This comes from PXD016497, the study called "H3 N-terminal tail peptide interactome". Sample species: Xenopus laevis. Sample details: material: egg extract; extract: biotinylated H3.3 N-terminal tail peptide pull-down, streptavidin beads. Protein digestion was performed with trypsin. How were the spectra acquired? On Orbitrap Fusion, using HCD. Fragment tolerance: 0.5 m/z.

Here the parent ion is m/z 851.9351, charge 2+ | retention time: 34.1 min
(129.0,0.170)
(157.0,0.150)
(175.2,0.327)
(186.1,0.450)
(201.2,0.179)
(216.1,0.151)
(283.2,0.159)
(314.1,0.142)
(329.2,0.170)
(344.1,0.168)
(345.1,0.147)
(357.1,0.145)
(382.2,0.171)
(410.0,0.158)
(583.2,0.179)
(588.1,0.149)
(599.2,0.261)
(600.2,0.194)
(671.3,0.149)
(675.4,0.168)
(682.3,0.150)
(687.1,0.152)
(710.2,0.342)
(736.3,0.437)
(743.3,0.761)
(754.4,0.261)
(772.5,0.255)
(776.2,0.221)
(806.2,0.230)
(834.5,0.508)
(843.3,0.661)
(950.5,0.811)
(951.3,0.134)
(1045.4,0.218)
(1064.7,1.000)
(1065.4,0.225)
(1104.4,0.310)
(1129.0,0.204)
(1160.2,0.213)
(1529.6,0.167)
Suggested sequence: SIRLEFSQGGGPQGGGR
How sure: 0.90
Modified residues: none
Molecular formula: C71H115N25O24
Matched intensity: 18%
Bonds covered: 5 of 16
Neutral mass: 1701.856 Da
Order taken from the database: S1-I2, L4-E5, F6-G15
Peak assignments:
736.3	b15^2
175.2	y1
1104.4	y12
599.2	b5
201.2	b2
329.2	a3
157.0	y1-H2O
357.1	b3